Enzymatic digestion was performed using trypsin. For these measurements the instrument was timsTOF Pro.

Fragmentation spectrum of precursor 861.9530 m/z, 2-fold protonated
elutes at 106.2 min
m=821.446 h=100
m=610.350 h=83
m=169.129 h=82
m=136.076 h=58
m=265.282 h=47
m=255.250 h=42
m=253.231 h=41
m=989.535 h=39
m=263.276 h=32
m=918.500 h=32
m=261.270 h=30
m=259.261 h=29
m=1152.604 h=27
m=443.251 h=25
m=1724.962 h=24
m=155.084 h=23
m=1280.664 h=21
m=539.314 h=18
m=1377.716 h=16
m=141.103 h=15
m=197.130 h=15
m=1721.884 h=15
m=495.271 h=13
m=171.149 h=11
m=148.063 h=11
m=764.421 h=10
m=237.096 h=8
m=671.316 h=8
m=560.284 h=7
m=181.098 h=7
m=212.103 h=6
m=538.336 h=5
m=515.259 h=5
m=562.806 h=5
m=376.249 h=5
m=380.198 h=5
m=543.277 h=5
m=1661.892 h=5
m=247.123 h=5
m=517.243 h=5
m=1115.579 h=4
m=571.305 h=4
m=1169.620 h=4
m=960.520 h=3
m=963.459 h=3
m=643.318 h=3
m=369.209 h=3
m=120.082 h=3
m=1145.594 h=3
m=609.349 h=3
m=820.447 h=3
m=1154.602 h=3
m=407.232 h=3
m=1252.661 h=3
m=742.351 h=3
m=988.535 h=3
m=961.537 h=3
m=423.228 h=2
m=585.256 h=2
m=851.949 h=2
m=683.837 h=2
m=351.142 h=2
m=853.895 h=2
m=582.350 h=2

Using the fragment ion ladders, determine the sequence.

A precursor at m/z 861.9530 with charge 2+ means a neutral mass of 1721.891 Da.

y ions read from the C-terminal end; the starting point is water plus a proton (19.018):
y1 148.063: +129.045 = E
y? 443.251: +295.188 = a gap (residues unknown)
y? 571.305: +128.054 = Q
Going from the last y ion to the whole peptide (MH+): 1151.59 = a gap (residues unknown)

The b-ion series, read from the N-terminus, with a start of 1.007 (one proton):
b1 376.249: +375.242 = A with the terminal +304.21
b2 539.314: +163.065 = Y
b3 610.350: +71.036 = A
b5 764.421: +154.071 = a gap consistent with G + P
b6 821.446: +57.025 = G
b7 918.500: +97.054 = P
b8 989.535: +71.035 = A
b9 1152.604: +163.069 = Y
b10 1280.664: +128.060 = Q
b11 1377.716: +97.052 = P
From the final b ion to the full peptide (MH+, water subtracted): 327.17 = a gap (residues unknown)

Between the cleavages of b 1377.716 and y 148.063, by the precursor mass: 198.13 = maybe V + V

Result: (tmtpro)-AYA[154.071 Da]GPAYQP[198.13 Da]E, incomplete where a mass is shown.

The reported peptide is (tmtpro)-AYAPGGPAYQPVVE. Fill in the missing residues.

PG accounts for the 154.071 gap (calc. 154.074).
VV accounts for the 198.13 gap (calc. 198.137).
The whole peptide comes to 1721.895 Da, against 1721.891 measured.

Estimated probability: 99%
Fragment matches: imm. Y at 136.076; y1 at 148.063; internal PV at 197.130; internal PGG at 212.103; b1 at 376.249; y4 at 443.251; b2 at 539.314; y5 at 571.305; a3 at 582.350; b3 at 610.350; b5 at 764.421; b6 at 821.446; b7 at 918.500; a8 at 961.537; b8 at 989.535; b9 at 1152.604; a10 at 1252.661; b10 at 1280.664; b11 at 1377.716